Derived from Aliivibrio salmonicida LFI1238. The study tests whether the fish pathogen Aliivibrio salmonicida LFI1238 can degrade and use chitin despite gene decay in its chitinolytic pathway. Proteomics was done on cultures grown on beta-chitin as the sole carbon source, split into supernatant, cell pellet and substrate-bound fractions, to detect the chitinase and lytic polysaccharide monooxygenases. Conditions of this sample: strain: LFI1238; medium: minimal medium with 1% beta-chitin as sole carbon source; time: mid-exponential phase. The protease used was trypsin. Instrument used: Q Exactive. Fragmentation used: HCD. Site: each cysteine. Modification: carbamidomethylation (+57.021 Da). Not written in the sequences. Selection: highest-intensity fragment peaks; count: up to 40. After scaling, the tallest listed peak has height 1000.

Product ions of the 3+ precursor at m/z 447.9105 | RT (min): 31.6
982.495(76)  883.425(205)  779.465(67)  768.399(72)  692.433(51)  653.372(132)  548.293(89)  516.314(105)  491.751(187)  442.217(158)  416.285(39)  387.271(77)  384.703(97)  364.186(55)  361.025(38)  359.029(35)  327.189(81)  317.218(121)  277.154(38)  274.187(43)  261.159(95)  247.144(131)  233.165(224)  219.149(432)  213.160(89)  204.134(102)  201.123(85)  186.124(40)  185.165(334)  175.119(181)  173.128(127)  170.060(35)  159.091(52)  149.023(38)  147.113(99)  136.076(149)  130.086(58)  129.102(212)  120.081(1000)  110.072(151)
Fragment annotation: y1 +R 175.12 | y2 +V 274.19 | y3 +L 387.27 | y4 +E 516.31 | y5 +H 653.37 | y5^2 327.19 | y6 +D 768.40 | y6^2 384.70 | y7 +D 883.43 | y7^2 442.22 | y8 +V 982.50 | y8^2 491.75 | y9^2 +L 548.29 | b2 +VF 247.14 | a2 219.15 | int(LV-CO) 185.17 | int(LV) 213.16 | int(FL-CO) 233.17 | int(FL) 261.16 | Imm-H 110.07 | Imm-F 120.08
Ranked matches: {"VFLVDDHELVR": 0.99}
Chemical formula: C61H96N16O18; Calculated monoisotopic mass: 1340.7089 Da; Error: +0.6 ppm; Cleavages seen: 9 of 10; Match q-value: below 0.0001; Species: Aliivibrio salmonicida; Precursor neutral mass: 1340.710 Da; Stretches of unproven order: V1-F2
Probably co-isolated: ISYLVLGK (2+, m/z 446.78): y1 147.11 | b2 201.12 | y2 204.13 | y3 317.22 | b3 364.19 | y4 416.29 | y6 692.43 | y7 779.47